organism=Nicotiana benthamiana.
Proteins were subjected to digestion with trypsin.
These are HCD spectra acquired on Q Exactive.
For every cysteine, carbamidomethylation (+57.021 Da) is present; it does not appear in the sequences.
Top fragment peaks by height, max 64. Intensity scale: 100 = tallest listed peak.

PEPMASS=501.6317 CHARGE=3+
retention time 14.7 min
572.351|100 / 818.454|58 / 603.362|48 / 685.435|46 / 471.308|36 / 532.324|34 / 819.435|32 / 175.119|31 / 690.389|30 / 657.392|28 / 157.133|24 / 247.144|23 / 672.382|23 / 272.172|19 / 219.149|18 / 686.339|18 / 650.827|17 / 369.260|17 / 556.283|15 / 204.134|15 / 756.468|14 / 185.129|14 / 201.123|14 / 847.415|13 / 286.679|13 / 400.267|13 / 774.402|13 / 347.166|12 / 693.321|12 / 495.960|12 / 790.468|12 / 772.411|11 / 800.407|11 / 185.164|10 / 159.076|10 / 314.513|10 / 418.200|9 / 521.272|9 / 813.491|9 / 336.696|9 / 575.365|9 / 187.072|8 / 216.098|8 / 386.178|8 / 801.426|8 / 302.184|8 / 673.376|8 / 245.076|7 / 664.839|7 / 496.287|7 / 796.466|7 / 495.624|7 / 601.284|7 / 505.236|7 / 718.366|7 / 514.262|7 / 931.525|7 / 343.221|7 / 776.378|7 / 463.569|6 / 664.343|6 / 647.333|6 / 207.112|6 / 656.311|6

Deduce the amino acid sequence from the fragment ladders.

Precursor at m/z 501.6317 and 3+, hence neutral mass 1501.873 Da.

With water plus a proton (19.018) as the starting point, the y ladder from the C-terminus reads:
y1 175.119: +156.101 = R
y2 272.172: +97.053 = P
y3 400.267: +128.095 = K
y4 471.308: +71.041 = A
y5 572.351: +101.043 = T
y6 685.435: +113.084 = L/I
y7 813.491: +128.056 = Q
Gap from the last y ion to MH+: 689.39 = residues not identified by this step

We read the b series from the N-terminus, starting from a proton (1.007):
b ion 369.260: +368.253 = residues not identified by this step
b ion 532.324: +163.064 = Y
b ion 603.362: +71.038 = A
b ion 690.389: +87.027 = S
b ion 818.454: +128.065 = Q

Partial sequence: <368.253>YASQLTAKPR. Leu and Ile weigh the same, so both are written L.

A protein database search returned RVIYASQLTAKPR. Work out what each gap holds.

Gap 368.253 -> RVI (368.254)
Peptide mass: 1501.873 Da (calculated).

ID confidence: 0.99
Explained peaks: internal AS at 159.076, y1 at 175.119, internal SQ at 216.098, y2 at 272.172, y5++ at 286.679, b5++ at 302.184, b6-H2O++ at 336.696, y6++ at 343.221, b3 at 369.260, y3 at 400.267, y4 at 471.308, precursor-H2O+++ at 495.624, precursor-NH3+++ at 495.960, b4 at 532.324, y5 at 572.351, a5 at 575.365, b5 at 603.362, b6-H2O at 672.382, y6 at 685.435, b6 at 690.389, y7-NH3 at 796.466, b7-NH3 at 801.426, y7 at 813.491, b7 at 818.454